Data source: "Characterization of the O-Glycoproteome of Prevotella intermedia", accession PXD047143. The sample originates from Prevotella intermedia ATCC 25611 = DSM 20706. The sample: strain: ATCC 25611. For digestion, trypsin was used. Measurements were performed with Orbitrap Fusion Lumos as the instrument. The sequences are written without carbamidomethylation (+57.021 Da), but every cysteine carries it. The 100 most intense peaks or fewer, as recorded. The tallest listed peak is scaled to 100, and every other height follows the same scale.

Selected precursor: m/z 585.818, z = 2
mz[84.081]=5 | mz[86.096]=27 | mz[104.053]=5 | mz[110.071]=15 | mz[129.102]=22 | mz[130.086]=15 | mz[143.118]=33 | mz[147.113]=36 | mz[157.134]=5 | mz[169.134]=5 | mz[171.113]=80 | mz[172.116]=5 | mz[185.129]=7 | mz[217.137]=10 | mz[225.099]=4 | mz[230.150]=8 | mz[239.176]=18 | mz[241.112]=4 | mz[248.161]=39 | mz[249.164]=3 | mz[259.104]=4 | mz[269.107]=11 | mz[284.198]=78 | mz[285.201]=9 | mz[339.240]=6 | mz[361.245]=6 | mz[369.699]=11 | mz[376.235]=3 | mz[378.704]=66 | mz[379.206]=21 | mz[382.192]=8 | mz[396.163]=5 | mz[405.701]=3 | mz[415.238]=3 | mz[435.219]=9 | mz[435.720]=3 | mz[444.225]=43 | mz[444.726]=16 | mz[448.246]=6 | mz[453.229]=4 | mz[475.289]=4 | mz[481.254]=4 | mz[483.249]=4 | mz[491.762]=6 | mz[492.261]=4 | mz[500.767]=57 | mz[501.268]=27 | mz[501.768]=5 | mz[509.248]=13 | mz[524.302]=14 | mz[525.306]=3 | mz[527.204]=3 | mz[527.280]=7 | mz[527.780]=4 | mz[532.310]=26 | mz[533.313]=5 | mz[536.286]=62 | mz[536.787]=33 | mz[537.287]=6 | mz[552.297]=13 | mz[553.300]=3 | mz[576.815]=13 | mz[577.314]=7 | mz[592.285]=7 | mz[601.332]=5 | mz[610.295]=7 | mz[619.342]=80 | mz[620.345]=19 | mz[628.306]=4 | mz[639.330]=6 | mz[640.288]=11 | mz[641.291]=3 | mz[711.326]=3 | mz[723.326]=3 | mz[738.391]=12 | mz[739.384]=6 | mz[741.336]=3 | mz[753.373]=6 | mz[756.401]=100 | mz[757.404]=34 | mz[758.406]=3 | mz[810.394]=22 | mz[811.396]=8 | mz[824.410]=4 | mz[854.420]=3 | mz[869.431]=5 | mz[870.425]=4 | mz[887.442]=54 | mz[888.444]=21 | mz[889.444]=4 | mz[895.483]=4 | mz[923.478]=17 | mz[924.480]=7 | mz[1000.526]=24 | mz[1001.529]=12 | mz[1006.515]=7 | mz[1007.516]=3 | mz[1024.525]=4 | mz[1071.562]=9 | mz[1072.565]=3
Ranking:
- VALMHSGNLTK [0.99]
PTMs: none
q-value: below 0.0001
Observed mass: 1169.621 Da
Labelled peaks: 84.081 Imm-K-NH3, 86.096 Imm-L/I, 104.053 Imm-M, 110.071 Imm-H, 129.102 y1-H2O, 130.086 y1-NH3, 143.118 a2, 147.113 y1, 157.134 AL-CO internal, 171.113 b2, 172.116 b2 iso1, 185.129 AL internal, 225.099 HS internal, 230.150 y2-H2O, 241.112 MH-CO internal, 248.161 y2, 249.164 y2 iso1, 259.104 SGN internal, 269.107 MH internal, 284.198 b3, 285.201 b3 iso1, 361.245 y3, 369.699 y7-H2O(2+), 378.704 y7(2+), 379.206 y7(2+) iso1, 382.192 LMH internal, 396.163 HSGN internal, 405.701 b8(2+), 415.238 b4, 435.219 y8-H2O(2+), 435.720 y8-H2O(2+) iso1, 444.225 y8(2+), 444.726 y8(2+) iso1, 453.229 ALMH internal, 475.289 y4, 491.762 y9-H2O(2+), 492.261 y9-H2O(2+) iso1, 500.767 y9(2+), 501.268 y9(2+) iso1, 501.768 y9(2+) iso2, 524.302 a5, 525.306 a5 iso1, 527.280 y10-H2O(2+), 527.780 y10-H2O(2+) iso1, 532.310 y5, 533.313 y5 iso1, 536.286 y10(2+), 536.787 y10(2+) iso1, 537.287 y10(2+) iso2, 552.297 b5, 553.300 b5 iso1, 576.815 precursor-H2O(2+), 577.314 precursor-H2O(2+) iso1, 601.332 y6-H2O, 619.342 y6, 620.345 y6 iso1, 639.330 b6, 738.391 y7-H2O, 756.401 y7, 757.404 y7 iso1, 758.406 y7 iso2, 810.394 b8, 811.396 b8 iso1, 869.431 y8-H2O, 887.442 y8, 888.444 y8 iso1, 889.444 y8 iso2, 895.483 a9, 923.478 b9, 924.480 b9 iso1, 1000.526 y9, 1001.529 y9 iso1, 1006.515 b10-H2O, 1007.516 b10-H2O iso1, 1024.525 b10, 1071.562 y10, 1072.565 y10 iso1